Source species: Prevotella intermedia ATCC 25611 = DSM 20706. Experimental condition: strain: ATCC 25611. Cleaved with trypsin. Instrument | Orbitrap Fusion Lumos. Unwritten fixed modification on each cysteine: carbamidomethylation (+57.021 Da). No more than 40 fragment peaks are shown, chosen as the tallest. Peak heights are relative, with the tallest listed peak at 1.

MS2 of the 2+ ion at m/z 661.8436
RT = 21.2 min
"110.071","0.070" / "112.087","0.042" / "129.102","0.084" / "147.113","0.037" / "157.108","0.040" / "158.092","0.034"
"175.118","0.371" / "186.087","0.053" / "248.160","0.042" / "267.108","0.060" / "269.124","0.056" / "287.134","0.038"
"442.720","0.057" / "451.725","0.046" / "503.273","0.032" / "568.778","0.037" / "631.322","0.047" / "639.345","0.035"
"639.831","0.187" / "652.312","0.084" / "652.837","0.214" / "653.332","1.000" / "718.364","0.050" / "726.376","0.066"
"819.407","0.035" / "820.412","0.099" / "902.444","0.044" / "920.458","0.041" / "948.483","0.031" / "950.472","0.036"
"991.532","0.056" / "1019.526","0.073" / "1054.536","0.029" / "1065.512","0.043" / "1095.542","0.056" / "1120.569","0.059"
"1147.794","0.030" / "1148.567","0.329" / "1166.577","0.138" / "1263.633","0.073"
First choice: RAFQSQTTVER (0.99)
Modified residues: none | Chemical formula: C55H91N19O19 | Mass error: -0.9 ppm | Taxon: Prevotella intermedia | Observed mass: 1321.673 Da | Order not shown by the fragments: S5-Q6
What each peak is: 112.087 = imm(R-NH3), 157.108 = y1-H2O, 158.092 = y1-NH3, 175.118 = y1, 287.134 = y2-NH3, 451.725 = b8-H2O++, 503.273 = b4, 652.837 = parent-H2O++, 653.332 = parent-NH3++, 718.364 = b6, 819.407 = b7, 820.412 = y7, 902.444 = b8-H2O, 920.458 = b8, 948.483 = y8, 991.532 = a9, 1019.526 = b9, 1095.542 = y9, 1120.569 = a10, 1148.567 = b10, 1166.577 = y10